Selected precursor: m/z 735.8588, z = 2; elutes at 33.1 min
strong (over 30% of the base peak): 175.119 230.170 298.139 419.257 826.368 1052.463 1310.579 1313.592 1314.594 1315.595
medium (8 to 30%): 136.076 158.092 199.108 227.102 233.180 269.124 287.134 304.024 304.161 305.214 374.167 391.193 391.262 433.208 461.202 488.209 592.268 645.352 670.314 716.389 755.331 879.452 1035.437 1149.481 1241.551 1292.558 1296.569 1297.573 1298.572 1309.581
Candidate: (+304.21)-NPEAYSNSER, 0.99
Modifications: a TMTpro tag on the N-terminus | Molecular formula: C55[13C]7H96N16[15N]2O23 | Intensity explained: 61% | Cleavages seen: 7 of 9 | Species: Rattus norvegicus | Precursor neutral mass: 1469.703 Da
Fragment ions:
175.119  y(1)
304.161  y(2)
391.193  y(3)
592.268  y(5)
755.331  y(6)
826.368  y(7)
1052.463  y(9)
419.257  b(1)
645.352  b(3)
716.389  b(4)
879.452  b(5)
158.092  y(1)-NH3
287.134  y(2)-NH3
374.167  y(3)-NH3
488.209  y(4)-NH3
1035.437  y(9)-NH3
391.262  a(1)
199.108  int. PE-CO
227.102  int. PE
298.139  int. PEA
461.202  int. PEAY
136.076  immonium Y
305.214  tag ion

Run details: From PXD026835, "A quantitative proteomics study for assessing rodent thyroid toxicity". Origin (species): Rattus norvegicus. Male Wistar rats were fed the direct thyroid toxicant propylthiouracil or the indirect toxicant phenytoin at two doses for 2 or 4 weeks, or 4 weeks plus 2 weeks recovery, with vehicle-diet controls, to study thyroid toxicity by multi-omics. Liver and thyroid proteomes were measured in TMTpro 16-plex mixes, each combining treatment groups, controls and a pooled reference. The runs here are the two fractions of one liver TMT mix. Sample details: strain: Wistar (RjHan:WI), male; material: liver; fraction: 2. Digest: trypsin. Tandem mass spectra were obtained on Q Exactive HF by means of HCD fragmentation.